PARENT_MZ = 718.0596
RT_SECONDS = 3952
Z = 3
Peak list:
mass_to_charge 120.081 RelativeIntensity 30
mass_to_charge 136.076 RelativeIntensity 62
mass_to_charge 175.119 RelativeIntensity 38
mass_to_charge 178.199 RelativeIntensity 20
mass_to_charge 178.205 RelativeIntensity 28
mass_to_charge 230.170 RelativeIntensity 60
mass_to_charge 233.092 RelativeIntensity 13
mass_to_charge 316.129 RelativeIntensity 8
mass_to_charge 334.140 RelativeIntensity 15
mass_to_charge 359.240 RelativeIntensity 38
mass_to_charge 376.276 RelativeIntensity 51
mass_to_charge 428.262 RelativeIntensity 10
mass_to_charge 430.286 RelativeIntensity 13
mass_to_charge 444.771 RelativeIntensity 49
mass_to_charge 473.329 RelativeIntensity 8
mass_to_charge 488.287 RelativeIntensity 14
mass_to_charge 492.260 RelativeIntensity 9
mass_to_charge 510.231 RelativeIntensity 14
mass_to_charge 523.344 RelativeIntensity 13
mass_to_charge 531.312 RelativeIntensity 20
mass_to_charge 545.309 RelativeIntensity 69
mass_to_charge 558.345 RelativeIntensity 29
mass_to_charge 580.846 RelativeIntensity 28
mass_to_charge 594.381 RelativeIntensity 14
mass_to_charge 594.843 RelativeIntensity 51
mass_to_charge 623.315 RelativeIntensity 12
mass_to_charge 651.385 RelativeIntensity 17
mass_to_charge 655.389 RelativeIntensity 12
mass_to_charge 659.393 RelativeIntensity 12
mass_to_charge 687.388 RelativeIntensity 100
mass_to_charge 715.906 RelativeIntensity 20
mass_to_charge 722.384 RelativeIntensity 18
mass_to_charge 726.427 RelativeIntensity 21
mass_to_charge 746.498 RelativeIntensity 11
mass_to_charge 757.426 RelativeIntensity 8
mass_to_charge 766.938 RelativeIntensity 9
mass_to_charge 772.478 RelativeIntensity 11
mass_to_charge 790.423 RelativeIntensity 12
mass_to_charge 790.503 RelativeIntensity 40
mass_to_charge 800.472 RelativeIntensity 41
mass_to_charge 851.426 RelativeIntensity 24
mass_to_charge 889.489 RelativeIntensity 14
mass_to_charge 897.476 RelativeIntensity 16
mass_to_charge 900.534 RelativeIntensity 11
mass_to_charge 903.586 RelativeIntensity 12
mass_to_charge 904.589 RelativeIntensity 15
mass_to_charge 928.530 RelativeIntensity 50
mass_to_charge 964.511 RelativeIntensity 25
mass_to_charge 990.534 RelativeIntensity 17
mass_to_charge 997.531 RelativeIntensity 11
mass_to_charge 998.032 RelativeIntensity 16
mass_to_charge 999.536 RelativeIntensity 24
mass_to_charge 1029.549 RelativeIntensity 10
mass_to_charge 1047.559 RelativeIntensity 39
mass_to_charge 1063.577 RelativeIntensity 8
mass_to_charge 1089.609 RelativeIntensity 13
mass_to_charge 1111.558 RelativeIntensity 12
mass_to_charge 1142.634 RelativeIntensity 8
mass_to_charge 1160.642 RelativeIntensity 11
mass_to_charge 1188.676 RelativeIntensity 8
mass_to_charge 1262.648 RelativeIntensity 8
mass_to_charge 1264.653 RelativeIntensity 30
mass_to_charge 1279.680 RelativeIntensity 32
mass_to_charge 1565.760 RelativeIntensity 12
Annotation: y1+ 175.12, y4+ 492.26, y7+ 790.42, y10+ 1111.56, b2+ 430.29, b3+ 558.35, b4+ 687.39, b5+ 800.47, b6+ 928.53, y4-CH4SO+ 428.26, y6-CH4SO+ 655.39, y7-CH4SO+ 726.43, y8-CH4SO+ 889.49, y9-CH4SO+ 990.53, y10-CH4SO+ 1047.56, y11-CH4SO+ 1160.64, a4+ 659.39, a5+ 772.48, a6+ 900.53, imm. Y 136.08, cleaved tag 230.17
Candidate: [TMT6plex]-SLQELQIGTYANIAM[Oxidation]VR, probability 98%
Modified residues: a TMT 6/10/11-plex tag on the N-terminus and oxidation on M15
Theoretical neutral mass: 2151.1561 Da
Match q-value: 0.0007
Protein match: 5'-AMP-activated protein kinase subunit gamma-1 (Prkag1, O54950)
Probable co-eluting peptide: [TMT6plex]-K[TMT6plex]WDSNVIETFDIAR, 3+, precursor 718.06. Ions: y3+ 359.24, y6+ 722.38, y7+ 851.43, y8+ 964.51, y9+ 1063.58, b5+ 1089.61, b6+ 1188.68, y11+ 1264.65, y13+ 1565.76

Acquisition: The sample was taken from Mus musculus. The enzyme used for digestion was trypsin. The mass spectrometer used was Orbitrap Fusion Lumos, with HCD as the fragmentation method.